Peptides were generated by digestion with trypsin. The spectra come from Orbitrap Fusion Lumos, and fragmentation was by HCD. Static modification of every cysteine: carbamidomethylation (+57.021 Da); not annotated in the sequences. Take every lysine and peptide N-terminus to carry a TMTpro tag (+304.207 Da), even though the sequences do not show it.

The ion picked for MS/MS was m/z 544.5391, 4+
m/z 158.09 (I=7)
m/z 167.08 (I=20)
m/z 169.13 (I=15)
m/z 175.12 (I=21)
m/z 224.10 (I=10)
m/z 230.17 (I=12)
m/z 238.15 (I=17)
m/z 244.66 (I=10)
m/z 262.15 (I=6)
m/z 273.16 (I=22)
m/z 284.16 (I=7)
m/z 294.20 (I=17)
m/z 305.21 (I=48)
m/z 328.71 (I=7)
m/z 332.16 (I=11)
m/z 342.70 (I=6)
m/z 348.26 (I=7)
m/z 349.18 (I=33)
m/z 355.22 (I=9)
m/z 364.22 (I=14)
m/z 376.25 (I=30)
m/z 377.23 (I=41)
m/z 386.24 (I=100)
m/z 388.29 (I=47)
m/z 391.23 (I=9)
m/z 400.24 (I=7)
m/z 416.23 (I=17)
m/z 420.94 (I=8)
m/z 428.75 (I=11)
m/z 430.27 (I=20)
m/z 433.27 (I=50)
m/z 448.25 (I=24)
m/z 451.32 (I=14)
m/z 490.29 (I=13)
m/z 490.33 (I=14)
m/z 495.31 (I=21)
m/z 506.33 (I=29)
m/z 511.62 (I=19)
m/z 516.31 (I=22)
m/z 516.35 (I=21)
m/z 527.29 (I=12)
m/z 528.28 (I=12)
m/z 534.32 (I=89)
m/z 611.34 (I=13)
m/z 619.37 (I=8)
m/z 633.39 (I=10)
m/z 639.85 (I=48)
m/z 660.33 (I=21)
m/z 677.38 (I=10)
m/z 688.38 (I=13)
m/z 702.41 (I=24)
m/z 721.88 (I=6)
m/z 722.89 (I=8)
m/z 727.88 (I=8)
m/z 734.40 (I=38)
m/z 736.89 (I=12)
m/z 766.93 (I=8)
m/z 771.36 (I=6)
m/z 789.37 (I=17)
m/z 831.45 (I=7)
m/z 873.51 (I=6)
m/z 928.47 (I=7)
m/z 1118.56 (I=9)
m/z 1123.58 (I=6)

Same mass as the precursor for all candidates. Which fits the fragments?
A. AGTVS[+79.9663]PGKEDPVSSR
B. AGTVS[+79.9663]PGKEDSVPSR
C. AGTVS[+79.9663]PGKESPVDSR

Answer: A
Matches among the b and y ions: 14 for A, 12 for B and 11 for C.

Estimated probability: 99%
Annotated peaks: 158.09 -> y1-NH3, 175.12 -> y1, 262.15 -> y2, 273.16 -> y5++, 284.16 -> int. PVS, 305.21 -> cleaved tag, 332.16 -> y3-NH3, 348.26 -> a1, 349.18 -> y3, 376.25 -> b1, 433.27 -> b2, 448.25 -> y4, 490.33 -> int. GK, 506.33 -> a3, 516.31 -> b3-H2O, 527.29 -> y5-H2O, 528.28 -> y5-NH3, 534.32 -> b3, 611.34 -> y8++, 619.37 -> int. GKE, 633.39 -> b4, 639.85 -> y9++, 660.33 -> y6, 677.38 -> int. KED, 688.38 -> y10++, 702.41 -> b5-H3PO4, 722.89 -> y11-H3PO4++, 734.40 -> int. GKED, 766.93 -> b10-H3PO4++, 771.36 -> y7-H2O, 789.37 -> y7, 831.45 -> int. PGKED